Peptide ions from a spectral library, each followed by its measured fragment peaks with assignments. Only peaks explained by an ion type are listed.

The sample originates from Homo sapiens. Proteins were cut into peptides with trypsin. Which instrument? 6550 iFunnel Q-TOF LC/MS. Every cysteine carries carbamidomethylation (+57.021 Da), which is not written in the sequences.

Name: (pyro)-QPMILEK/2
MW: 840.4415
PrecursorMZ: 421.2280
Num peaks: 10
101.07 20 immonium Q
147.11 93 y1
181.10 17 a2
276.15 89 y2
340.13 100 b3
389.24 60 y3
425.22 99 a4
453.21 34 b4
502.32 76 y4
633.36 62 y5
Conf.: very high, 99%

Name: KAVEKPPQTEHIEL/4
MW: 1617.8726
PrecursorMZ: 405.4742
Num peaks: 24
101.07 15 immonium Q
101.10 6 a1
102.05 21 immonium E
110.07 20 immonium H
132.10 89 y1
243.13 20 y2-H2O
299.20 6 b3
318.69 7 b6-NH3^2
323.21 6 internal KPP
327.20 7 b6^2
375.73 13 b7^2
400.97 11 parent-H2O^4
453.59 12 b12^3
481.24 6 internal TEHI
481.28 7 b9-H2O^2
496.60 88 b13^3
496.93 100 b13^3 13C
554.80 7 b10^2
556.34 7 b5
614.32 7 b11-H2O^2
614.82 22 b11-NH3^2
623.33 70 b11^2
723.37 21 y6-H2O
741.38 14 y6
Conf.: very high, 99%